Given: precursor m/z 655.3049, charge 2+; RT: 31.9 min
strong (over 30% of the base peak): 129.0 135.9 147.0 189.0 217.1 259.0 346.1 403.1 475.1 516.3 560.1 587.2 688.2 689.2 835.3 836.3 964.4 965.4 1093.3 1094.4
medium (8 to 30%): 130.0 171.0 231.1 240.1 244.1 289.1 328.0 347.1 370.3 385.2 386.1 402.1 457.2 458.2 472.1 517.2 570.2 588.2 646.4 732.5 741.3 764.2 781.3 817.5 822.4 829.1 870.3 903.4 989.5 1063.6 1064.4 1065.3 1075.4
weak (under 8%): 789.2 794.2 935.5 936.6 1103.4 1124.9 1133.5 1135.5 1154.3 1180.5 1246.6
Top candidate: SEEEFTAINNR
ID confidence: 99%
Mods: none
Chemical formula: C54H84N16O22
Precursor mass error: +0.5 ppm
Bond coverage: 9 of 10
Neutral mass: 1308.595 Da
Fragment annotation: 688.2 y6, 217.1 b2, 835.3 y7, 189.0 a2, 587.2 y5, 964.4 y8, 836.3 y7 13C, 516.3 y4, 689.2 y6 13C, 403.1 y3, 346.1 b3, 1093.3 y9, 475.1 b4, 965.4 y8 13C, 588.2 y5 13C, 386.1 y3-NH3, 646.4 precursor-H2O²⁺, 457.2 b4-H2O, 517.2 y4 13C, 570.2 y5-NH3, 289.1 y2, 1075.4 y9-H2O, 385.2 y3-H2O, 328.0 b3-H2O, 794.2 b7, 1135.5 b10

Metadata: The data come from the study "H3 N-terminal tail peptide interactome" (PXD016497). Sample species: Xenopus laevis. Experimental condition: material: egg extract; extract: biotinylated H3.3 N-terminal tail peptide pull-down, streptavidin beads. Digestion was done with trypsin. Note that the data were acquired on Orbitrap Fusion with HCD fragmentation. MS2 resolution: low (0.5 m/z tolerance).